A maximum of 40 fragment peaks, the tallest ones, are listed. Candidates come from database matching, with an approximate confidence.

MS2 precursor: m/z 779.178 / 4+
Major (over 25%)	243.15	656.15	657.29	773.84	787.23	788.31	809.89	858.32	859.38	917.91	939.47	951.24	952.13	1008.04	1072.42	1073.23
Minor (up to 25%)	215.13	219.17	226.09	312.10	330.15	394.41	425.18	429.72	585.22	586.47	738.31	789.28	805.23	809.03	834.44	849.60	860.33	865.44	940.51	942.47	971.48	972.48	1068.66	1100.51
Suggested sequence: IESFPKPIIAAIHGAALGGGLELAMAC(+57.02)HIR
Reliability: 0.99
Chemical formula: C140H229N39O37S2
Calculated mass: 3112.6678 Da
Share of listed intensity explained: 64%
Bonds covered: 15 of 29
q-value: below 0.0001
Species: Bacillus subtilis
Precursor neutral mass: 3112.683 Da
Fragment matches: a2 at 215.13; b2 at 243.15; b3-H2O at 312.10; b3 at 330.15; y6++ at 394.41; y3 at 425.18; y7++ at 429.72; y4 at 585.22; y5 at 656.15; b14++ at 738.31; b15++ at 773.84; y6 at 787.23; b16++ at 809.03; y7 at 858.32; y7 isotope at 859.38; b17++ at 865.44; y18++ at 917.91; b20++ at 951.24; y8 at 971.48; y8 isotope at 972.48; b21++ at 1008.04; a10 at 1068.66; b22++ at 1072.42; y9 at 1100.51

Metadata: Sample from Bacillus subtilis subsp. subtilis NCIB 3610 = ATCC 6051 = DSM 10. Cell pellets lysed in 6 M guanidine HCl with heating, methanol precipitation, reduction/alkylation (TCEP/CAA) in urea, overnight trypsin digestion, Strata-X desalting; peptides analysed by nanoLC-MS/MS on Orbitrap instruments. The peptides result from digestion with trypsin. Fragmented using HCD. Fragments were measured at unit resolution, so match them within 0.5 m/z.